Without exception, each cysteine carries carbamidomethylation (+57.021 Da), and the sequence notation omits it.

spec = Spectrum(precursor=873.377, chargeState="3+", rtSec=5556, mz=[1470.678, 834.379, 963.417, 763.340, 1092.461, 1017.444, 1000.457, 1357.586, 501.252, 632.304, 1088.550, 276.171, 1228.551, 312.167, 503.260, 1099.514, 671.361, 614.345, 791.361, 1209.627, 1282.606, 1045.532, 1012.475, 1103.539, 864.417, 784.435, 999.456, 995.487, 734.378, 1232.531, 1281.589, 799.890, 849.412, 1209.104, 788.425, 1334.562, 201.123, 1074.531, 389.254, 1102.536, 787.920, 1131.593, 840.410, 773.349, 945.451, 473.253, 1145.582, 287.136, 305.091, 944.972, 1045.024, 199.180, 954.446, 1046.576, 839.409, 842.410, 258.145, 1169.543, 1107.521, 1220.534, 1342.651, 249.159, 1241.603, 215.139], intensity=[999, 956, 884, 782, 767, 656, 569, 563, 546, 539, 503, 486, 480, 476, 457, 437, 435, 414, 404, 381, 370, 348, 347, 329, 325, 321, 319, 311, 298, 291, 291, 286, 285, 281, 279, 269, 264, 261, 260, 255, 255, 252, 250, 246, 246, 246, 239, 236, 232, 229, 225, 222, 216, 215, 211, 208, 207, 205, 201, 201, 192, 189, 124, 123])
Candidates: {"ATNFEEVCLGYNQEEAMEEAQR": "very likely, 90%"}
PTMs: only the fixed ones
Elemental formula: C108H164N30O42S2
Matched intensity: 25%
Bonds covered: 10 of 21
Neutral mass: 2617.109 Da
Fragment ions: y7 at 834.379, y8 at 963.417, y6 at 763.340, y9 at 1092.461, y5 at 632.304, y4 at 503.260, b7 at 791.361, y11 at 1334.562, b7-H2O at 773.349, b3 at 287.136, y10 at 1220.534

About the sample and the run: enzyme=trypsin.